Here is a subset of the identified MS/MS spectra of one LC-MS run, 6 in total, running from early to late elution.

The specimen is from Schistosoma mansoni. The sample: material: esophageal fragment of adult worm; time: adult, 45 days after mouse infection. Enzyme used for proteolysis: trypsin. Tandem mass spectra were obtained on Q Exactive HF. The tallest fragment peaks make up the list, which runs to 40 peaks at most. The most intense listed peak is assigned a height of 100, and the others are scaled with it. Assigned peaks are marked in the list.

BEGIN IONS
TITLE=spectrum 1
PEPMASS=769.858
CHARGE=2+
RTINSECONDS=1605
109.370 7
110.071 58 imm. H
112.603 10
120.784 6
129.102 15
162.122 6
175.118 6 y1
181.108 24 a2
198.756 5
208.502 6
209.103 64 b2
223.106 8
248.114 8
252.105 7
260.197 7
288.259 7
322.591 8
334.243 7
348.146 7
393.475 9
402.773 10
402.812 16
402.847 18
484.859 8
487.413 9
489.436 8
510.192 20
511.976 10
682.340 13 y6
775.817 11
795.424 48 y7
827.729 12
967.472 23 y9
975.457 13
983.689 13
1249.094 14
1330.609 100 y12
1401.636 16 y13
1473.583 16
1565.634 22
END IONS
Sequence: HASFEGDLGAHQNR
Probability: 90%
Modifications: none; Monoisotopic mass: 1537.7022 Da; Matched intensity: 52%; Neutral mass: 1537.701 Da

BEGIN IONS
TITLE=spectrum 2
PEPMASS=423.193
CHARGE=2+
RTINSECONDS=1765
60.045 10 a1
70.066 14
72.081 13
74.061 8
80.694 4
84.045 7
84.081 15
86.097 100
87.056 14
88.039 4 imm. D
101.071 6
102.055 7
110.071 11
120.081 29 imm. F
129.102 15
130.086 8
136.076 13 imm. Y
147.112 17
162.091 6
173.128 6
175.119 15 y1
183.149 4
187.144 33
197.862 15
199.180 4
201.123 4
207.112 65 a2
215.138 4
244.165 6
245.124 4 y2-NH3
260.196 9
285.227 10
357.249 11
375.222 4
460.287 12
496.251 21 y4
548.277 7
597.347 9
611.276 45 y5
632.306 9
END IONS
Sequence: SFDAYSR
Probability: 98%
Modifications: none; Monoisotopic mass: 844.3715 Da; Matched intensity: 35%; Neutral mass: 844.371 Da

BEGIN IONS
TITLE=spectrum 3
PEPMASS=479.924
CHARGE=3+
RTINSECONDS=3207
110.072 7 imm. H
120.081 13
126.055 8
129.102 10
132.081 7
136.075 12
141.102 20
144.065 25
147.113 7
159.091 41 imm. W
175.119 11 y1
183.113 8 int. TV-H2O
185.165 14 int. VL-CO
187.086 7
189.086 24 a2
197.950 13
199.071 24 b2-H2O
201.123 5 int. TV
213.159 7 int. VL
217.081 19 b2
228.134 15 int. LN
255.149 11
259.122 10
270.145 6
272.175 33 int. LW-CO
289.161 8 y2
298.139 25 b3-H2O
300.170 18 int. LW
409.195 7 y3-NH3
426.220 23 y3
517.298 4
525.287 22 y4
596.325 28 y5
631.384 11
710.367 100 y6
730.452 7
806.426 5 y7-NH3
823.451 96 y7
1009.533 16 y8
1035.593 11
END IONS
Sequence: DTVLWLNAVHNR
Probability: 99%
Modifications: none; Monoisotopic mass: 1436.7524 Da; Matched intensity: 76%; Neutral mass: 1436.750 Da

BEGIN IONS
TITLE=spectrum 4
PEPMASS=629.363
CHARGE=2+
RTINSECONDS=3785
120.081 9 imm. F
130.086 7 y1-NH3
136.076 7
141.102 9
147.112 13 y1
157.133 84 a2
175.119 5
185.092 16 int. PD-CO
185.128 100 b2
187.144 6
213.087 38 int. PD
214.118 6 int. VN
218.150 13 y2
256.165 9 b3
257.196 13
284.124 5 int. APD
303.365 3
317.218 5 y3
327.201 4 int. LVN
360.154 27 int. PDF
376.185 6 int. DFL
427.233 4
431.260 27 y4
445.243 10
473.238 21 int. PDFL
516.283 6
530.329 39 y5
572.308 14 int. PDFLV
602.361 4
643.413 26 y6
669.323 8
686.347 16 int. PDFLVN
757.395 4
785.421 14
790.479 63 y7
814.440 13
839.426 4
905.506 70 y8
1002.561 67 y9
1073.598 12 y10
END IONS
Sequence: ALAPDFLVNVAK
Probability: 99%
Modifications: none; Monoisotopic mass: 1256.7129 Da; Matched intensity: 86%; Neutral mass: 1256.711 Da

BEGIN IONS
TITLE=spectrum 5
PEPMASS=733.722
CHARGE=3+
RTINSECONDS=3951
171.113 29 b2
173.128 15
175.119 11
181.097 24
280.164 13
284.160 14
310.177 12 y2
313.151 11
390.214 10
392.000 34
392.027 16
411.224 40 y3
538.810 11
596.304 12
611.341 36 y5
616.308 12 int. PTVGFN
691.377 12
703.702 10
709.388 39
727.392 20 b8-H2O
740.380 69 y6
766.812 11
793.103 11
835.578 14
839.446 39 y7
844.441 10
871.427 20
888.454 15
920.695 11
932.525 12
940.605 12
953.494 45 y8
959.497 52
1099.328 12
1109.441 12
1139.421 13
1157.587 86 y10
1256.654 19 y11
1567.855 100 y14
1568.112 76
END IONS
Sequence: LGSSVSTIPTVGFNVETVTYK
Probability: 99%
Modifications: none; Monoisotopic mass: 2198.1471 Da; Matched intensity: 50%; Neutral mass: 2198.144 Da

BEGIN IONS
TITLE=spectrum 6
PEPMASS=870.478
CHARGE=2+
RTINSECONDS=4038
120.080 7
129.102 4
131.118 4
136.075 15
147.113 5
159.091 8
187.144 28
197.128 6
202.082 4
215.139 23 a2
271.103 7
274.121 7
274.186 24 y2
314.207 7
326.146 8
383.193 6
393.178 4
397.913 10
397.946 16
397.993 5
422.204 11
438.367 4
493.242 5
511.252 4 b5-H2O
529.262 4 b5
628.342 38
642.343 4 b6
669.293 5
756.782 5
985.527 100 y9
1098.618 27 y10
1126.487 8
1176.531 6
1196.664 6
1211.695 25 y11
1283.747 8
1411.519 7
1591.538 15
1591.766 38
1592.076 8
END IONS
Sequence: EIQSAIIPGLTEVDVR
Probability: 90%
Modifications: none; Monoisotopic mass: 1738.9465 Da; Matched intensity: 40%; Neutral mass: 1738.941 Da
Probable co-eluting peptide: TIVWNGPM(ox)GVFEMDK/2 at m/z 870.41, with 147.113 [y1], 314.207 [b3], 393.178 [y3], 669.293 [y5], 1126.487 [y10]